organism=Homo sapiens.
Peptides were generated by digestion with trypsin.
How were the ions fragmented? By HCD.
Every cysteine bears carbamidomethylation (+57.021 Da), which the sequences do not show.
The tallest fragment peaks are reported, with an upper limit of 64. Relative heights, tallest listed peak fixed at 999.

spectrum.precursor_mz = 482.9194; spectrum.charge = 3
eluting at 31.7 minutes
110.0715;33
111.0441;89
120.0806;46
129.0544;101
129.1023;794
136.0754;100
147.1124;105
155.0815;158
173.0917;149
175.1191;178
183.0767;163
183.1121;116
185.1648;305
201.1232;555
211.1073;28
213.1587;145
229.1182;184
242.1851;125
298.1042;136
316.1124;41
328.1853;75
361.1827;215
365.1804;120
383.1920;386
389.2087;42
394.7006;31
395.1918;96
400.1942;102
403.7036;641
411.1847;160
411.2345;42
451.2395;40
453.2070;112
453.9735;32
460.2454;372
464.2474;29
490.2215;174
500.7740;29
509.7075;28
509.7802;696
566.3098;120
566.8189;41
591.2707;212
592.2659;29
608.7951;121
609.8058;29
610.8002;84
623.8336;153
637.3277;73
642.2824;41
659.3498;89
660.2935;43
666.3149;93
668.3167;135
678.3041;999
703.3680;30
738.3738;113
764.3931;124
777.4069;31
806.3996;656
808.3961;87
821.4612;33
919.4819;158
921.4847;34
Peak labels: 175.1191 y1 | 361.1827 y3 | 490.2215 y4 | 591.2707 y5 | 678.3041 y6 | 806.3996 y7 | 403.7036 y7++ | 919.4819 y8 | 460.2454 y8++ | 509.7802 y9++ | 623.8336 y11++ | 659.3498 y12++ | 316.1124 b3 | 660.2935 y6-H2O | 394.7006 y7-H2O++ | 395.1918 y7-NH3++ | 451.2395 y8-H2O++ | 500.7740 y9-H2O++ | 183.0767 b2-H2O | 298.1042 b3-H2O | 411.1847 b4-H2O | 173.0917 a2 | 185.1648 internal IV-CO | 201.1232 internal DI-CO | 213.1587 internal IV | 229.1182 internal DI | 242.1851 internal IK | 328.1853 internal DIV
Top hit: EADIVIKSTEGER (prob. 99%)
Elemental formula: C60H103N17O24 | Theoretical neutral mass: 1445.7362 Da | Precursor error: +0.1 ppm | Cleavages seen: 11 of 12 | Protein match: RNA polymerase II-associated protein 3 (RPAP3, Q9H6T3) | Measured neutral mass: 1445.736 Da | Stretches of unproven order: G11-E12